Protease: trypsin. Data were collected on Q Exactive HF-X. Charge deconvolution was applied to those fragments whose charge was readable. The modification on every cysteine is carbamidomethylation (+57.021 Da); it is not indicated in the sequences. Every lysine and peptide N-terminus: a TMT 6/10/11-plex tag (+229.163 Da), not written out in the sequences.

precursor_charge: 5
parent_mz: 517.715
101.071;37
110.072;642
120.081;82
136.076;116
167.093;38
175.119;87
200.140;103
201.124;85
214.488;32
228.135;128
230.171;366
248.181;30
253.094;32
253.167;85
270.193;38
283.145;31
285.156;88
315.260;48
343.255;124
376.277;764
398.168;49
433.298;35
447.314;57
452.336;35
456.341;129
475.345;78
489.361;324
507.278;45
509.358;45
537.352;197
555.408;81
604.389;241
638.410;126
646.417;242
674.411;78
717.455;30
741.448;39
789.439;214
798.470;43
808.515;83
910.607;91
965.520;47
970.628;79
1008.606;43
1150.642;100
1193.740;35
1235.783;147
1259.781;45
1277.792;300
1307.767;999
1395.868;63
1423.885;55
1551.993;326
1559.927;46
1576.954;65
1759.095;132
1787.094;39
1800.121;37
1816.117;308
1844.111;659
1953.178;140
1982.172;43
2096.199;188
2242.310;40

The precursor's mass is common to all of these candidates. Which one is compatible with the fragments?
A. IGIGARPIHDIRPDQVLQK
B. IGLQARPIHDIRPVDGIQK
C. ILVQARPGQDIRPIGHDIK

The peptide is ILVQARPGQDIRPIGHDIK (C). b and y ions matched to peaks: 4 for A, 3 for B and 17 for C.

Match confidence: 0.99
Identified fragments:
  101.071 imm. Q
  110.072 imm. H
  200.140 int. VQ-CO
  228.135 int. VQ
  230.171 tag ion
  253.094 int. HD
  270.193 int. IR
  315.260 a1
  343.255 b1
  376.277 y1
  398.168 int. PGQD
  456.341 b2
  489.361 y2
  555.408 b3
  604.389 y3
  741.448 y4
  798.470 y5
  910.607 b6
  1008.606 y7
  1259.781 y9-H2O
  1277.792 y9
  1307.767 b10
  1559.927 b12-NH3
  1576.954 b12
  1759.095 a14
  1787.094 b14
  1816.117 a15
  1844.111 b15
  2096.199 b17
  2242.310 y18